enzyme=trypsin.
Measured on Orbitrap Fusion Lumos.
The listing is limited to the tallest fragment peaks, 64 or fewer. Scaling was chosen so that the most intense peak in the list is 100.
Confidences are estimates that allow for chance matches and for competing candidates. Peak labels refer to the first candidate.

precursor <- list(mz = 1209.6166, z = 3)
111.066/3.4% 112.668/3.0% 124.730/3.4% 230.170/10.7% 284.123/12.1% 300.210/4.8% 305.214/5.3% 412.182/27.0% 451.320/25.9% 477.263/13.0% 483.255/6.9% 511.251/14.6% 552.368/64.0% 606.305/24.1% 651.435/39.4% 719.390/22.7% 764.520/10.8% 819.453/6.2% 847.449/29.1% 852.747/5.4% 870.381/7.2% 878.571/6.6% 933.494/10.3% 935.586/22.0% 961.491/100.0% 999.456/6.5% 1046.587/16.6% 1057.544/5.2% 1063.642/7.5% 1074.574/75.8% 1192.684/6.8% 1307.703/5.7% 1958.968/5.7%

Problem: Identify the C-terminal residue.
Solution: It is lysine (K).

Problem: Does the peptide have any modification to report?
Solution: Yes, report a TMTpro tag on the N-terminus and a TMTpro tag on K27.

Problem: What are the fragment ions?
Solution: 284.123 int. PGE, 305.214 tag ion, 412.182 int. PGEQ, 451.320 y1, 477.263 b2, 511.251 int. PGEQV, 552.368 y2, 606.305 b3, 651.435 y3, 719.390 b4, 764.520 y4, 819.453 a5, 847.449 b5, 878.571 y5, 933.494 a6, 935.586 y6, 961.491 b6, 1046.587 a7, 1057.544 b7-NH3, 1063.642 y7, 1074.574 b7, 1192.684 y8, 1307.703 y9

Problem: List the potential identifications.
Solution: (tmtpro)-GDELQNIPGEQVTEEQFTDEQGNIVTK(tmtpro), probability 99%